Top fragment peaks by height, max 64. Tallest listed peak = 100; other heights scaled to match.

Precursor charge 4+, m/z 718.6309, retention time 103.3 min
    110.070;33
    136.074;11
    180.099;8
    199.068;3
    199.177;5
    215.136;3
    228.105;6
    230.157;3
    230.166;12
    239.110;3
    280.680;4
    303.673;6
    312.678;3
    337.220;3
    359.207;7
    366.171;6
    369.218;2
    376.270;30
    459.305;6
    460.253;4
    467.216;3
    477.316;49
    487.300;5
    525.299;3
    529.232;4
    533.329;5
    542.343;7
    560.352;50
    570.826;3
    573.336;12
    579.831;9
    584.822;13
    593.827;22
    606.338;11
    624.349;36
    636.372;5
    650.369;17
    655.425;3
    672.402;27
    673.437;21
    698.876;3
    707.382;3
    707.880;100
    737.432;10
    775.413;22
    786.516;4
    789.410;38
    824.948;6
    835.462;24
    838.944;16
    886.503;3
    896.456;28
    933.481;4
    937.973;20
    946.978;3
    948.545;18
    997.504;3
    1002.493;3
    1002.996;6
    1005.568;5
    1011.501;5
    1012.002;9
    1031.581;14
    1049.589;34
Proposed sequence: (tmt)-ETLVYLTHLDYVDTEIIM(ox)TK(tmt)
Probability correct: 0.99
Monoisotopic mass: 2870.5393 Da | Share of listed intensity explained: 87% | Bond coverage: 19 of 19 | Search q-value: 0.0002 | Protein's organism: Mus musculus | Precursor neutral mass: 2870.494 Da | Order not fixed by the main ion series: none
Labelled peaks:
707.880 → b10++
560.352 → y3-CH4SO+
477.316 → y2+
789.410 → b11++
624.349 → y3+
1049.589 → b7+
110.070 → immonium H
376.270 → y1+
896.456 → b13++
672.402 → b4+
835.462 → b5+
593.827 → b8++
673.437 → y4-CH4SO+
937.973 → b14-H2O++
948.545 → b6+
650.369 → b9++
838.944 → b12++
1031.581 → b7-H2O+
584.822 → b8-H2O++
573.336 → b3+
230.166 → tag ion
606.338 → y3-H2O+
136.074 → immonium Y
737.432 → y4+
1012.002 → b15++ isotope
359.207 → b1+
1002.996 → b15-H2O++ isotope
366.171 → internal-HLD
303.673 → y3-H2O++
459.305 → y2-H2O+
1011.501 → b15++
280.680 → y3-CH4SO++
529.232 → internal-HLDY
786.516 → y5-CH4SO+
460.253 → b2+
1002.493 → b15-H2O++
337.220 → y4-CH4SO++
239.110 → internal-TH
230.157 → y2-H2O++
467.216 → internal-THLD
215.136 → internal-TL
946.978 → b14++
698.876 → b10-H2O++
312.678 → y3++
369.218 → y4++

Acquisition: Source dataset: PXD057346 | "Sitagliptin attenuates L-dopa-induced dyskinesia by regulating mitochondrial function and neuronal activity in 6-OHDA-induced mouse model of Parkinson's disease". Sampled organism(s): Mus musculus. Recorded for this sample: run type: fraction series; material: striatum; mixed conditions: vehicle + L-dopa and sitagliptin + L-dopa; fraction: fraction 03. Peptides were generated by digestion with trypsin. The peptide ions were fragmented by HCD; the mass spectrometer was Orbitrap Exploris 240.